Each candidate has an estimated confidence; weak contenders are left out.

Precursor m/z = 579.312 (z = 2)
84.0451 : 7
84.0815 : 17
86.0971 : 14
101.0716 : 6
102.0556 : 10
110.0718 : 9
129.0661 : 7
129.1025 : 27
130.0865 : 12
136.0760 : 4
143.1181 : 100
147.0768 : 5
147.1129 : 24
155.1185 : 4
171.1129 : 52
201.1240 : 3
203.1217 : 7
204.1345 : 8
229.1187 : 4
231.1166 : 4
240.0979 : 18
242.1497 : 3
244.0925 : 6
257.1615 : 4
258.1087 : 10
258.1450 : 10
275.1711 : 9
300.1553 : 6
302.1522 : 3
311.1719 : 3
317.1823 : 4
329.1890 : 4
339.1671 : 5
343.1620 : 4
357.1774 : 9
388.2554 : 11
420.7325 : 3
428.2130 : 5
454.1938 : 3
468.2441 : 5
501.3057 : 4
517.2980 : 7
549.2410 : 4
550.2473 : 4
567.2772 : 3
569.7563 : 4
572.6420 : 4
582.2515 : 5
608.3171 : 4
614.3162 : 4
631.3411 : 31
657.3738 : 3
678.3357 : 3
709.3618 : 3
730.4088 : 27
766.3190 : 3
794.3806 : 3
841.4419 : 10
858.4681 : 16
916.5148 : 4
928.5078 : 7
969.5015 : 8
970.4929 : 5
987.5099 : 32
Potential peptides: {"AVEQVNELQK": "99%"}
Molecular formula: C49H84N14O18 | Calculated monoisotopic mass: 1156.6088 Da | Cleavages seen: 8 of 9 | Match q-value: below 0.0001 | Protein match: UDP-glucose 6-dehydrogenase (GPY51_17430, A0A6L9JSA4) | Measured neutral mass: 1156.609 Da | Residues the ladder does not order: A1-V2
Fragment matches: 143.12: a2, 171.11: b2, 987.51: y8, 631.34: y5, 129.10: y1-H2O, 730.41: y6, 147.11: y1, 240.10: int EQ-H2O, 84.08: immonium K-NH3, 858.47: y7, 86.10: immonium L/I, 130.09: y1-NH3, 388.26: y3, 258.11: int EQ, 841.44: y7-NH3, 102.06: immonium E, 258.15: y2-NH3, 357.18: int VEQ, 275.17: y2, 969.50: y8-H2O, 84.05: immonium E-H2O, 517.30: y4, 244.09: int NE, 101.07: immonium Q, 300.16: b3, 970.49: y8-NH3, 339.17: int VEQ-H2O, 428.21: b4, 257.16: y2-H2O, 614.32: y5-NH3, 343.16: int VNE, 229.12: int VE, 201.12: int VE-CO, 420.73: y7-H2O^2, 242.15: int LQ

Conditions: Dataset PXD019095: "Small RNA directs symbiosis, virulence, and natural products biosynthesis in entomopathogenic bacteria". The biological source of the sample is Photorhabdus laumondii. Cell pellets lysed in deoxycholate buffer, reduced with TCEP, alkylated with chloroacetamide, trypsin digested, desalted on C18 spin columns; nanoLC C18 30 min gradient on Q Exactive Plus, label-free quantification. Protein digestion was performed with trypsin.